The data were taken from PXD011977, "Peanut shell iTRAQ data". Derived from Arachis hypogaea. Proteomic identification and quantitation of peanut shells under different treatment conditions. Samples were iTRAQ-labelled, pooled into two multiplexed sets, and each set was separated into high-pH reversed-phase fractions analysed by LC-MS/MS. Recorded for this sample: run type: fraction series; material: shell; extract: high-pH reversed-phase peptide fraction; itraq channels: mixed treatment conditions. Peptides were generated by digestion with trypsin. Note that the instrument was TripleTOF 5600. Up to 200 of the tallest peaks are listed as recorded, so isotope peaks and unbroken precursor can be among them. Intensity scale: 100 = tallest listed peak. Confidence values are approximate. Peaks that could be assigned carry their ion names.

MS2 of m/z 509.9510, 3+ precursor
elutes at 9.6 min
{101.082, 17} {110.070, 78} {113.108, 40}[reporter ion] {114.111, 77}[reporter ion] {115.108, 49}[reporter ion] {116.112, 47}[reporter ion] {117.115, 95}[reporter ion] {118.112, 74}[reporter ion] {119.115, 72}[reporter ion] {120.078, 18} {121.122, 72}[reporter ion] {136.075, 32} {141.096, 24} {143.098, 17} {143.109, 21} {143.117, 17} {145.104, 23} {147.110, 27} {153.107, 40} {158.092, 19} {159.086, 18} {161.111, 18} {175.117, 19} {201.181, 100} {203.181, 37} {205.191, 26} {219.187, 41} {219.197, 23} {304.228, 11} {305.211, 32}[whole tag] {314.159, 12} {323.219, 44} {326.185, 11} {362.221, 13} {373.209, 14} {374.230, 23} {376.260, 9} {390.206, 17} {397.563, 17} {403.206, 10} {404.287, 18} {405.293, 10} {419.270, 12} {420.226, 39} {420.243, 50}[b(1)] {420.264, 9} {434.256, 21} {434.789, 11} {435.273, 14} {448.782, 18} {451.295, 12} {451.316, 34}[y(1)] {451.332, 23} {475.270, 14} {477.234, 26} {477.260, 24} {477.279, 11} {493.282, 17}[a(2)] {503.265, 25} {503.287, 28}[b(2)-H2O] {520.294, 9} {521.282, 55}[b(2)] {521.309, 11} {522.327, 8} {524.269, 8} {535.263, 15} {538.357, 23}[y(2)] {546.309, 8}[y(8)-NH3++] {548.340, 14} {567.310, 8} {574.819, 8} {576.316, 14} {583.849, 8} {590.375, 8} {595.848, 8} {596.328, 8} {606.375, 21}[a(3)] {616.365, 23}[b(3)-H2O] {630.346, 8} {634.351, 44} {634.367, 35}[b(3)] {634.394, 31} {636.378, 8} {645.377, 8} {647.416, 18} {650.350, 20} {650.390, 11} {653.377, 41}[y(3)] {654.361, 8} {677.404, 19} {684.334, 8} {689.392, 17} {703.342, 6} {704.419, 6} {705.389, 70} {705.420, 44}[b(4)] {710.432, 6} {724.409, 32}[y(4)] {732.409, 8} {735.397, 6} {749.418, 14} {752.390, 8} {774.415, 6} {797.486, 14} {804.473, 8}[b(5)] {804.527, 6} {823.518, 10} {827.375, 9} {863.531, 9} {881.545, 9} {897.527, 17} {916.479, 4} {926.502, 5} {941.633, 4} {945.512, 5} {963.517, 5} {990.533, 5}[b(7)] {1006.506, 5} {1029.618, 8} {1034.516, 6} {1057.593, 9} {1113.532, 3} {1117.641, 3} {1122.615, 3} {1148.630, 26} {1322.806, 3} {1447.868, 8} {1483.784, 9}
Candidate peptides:
* [+304.2054]-DTLAVADSK[+304.2054] (prob. 0.99)
Mods: an iTRAQ 8-plex tag on the N-terminus and an iTRAQ 8-plex tag on K9
Chemical formula: C52[13C]14H114N16[15N]2O22
Calculated monoisotopic mass: 1526.8765 Da
Precursor mass error: -29.7 ppm
Intensity explained: 36%
Cleavages seen: 8 of 8
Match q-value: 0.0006
Measured neutral mass: 1526.831 Da